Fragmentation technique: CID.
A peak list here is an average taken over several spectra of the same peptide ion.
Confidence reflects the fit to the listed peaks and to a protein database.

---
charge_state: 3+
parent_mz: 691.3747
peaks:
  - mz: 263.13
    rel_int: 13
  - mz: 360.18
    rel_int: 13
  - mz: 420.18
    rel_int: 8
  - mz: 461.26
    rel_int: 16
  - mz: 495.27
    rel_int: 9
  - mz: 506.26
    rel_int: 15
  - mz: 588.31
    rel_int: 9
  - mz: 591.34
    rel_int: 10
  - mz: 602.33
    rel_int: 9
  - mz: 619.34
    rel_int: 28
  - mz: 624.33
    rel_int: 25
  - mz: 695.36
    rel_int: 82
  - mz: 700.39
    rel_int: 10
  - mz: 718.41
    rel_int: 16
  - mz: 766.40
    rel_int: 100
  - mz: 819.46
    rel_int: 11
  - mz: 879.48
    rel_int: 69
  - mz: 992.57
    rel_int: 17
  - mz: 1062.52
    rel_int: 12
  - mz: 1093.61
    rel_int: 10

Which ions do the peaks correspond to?
y4 = 461.26, y5 +Y = 624.33, y6 +A = 695.36, y7 +A = 766.40, y8 +L = 879.48, y9 +L = 992.57, y10 +T = 1093.61, b5 = 506.26, b6 +I = 619.34, b7 +V = 718.41, b8 +T = 819.46, b3-H2O = 360.18, b7-H2O = 700.39, b10-H2O = 1062.52, a6 = 591.34, AAYN internal = 420.18

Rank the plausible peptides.
ITYAGIVTC(+57.02)TLLAAYNLSK
Posterior probability: 99%
Not ruled out: nothing close